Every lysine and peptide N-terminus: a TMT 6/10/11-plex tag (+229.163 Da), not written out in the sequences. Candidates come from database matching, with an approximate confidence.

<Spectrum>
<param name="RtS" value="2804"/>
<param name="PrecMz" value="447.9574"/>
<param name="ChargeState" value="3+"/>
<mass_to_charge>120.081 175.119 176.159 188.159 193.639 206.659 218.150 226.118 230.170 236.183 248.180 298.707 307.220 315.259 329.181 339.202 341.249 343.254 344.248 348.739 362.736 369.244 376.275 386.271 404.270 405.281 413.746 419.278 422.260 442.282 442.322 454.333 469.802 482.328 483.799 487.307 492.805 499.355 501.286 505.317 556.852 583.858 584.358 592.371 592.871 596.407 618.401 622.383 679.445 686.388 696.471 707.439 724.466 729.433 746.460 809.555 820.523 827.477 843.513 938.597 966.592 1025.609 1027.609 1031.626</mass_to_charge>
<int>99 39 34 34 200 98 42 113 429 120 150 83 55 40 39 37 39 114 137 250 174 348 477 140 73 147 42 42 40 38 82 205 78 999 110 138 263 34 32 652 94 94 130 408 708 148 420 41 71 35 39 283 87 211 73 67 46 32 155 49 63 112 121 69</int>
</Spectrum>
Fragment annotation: 376.275 -> y(1) +K, 505.317 -> y(2) +E, 618.401 -> y(3) +L, 746.460 -> y(4) +Q, 843.513 -> y(5) +P, 422.260 -> y(5)²⁺, 386.271 -> b(1) +R, 193.639 -> b(1)²⁺, 499.355 -> b(2) +L, 596.407 -> b(3) +P, 298.707 -> b(3)²⁺, 724.466 -> b(4) +Q, 362.736 -> b(4)²⁺, 419.278 -> b(5)²⁺ +L, 966.592 -> b(6) +E, 483.799 -> b(6)²⁺, 487.307 -> y(2)-H2O, 729.433 -> y(4)-NH3, 413.746 -> y(5)-NH3²⁺, 482.328 -> b(2)-NH3, 707.439 -> b(4)-NH3, 820.523 -> b(5)-NH3, 696.471 -> a(4), 938.597 -> a(6), 442.282 -> p-NH3³⁺, 226.118 -> PQ internal, 339.202 -> LPQ internal, 230.170 -> whole tag
Top hit: RLPQLEK [0.99]
Molecular formula: C55[13C]8H110N14[15N]2O15
Precursor mass error: -3.1 ppm
Explained intensity: 54%
Bonds covered: 6 of 6
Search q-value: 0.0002
Neutral mass: 1340.850 Da
Order taken from the database: none

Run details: Sample species: Drosophila melanogaster. Sample details: run type: fraction series; strain: w1118; material: thorax (skeletal muscle), male; mixed conditions: age 1 week and 8 weeks; fraction: 2. Digestion was done with trypsin. The fragmentation method was HCD, and the measurements were made on Orbitrap Fusion.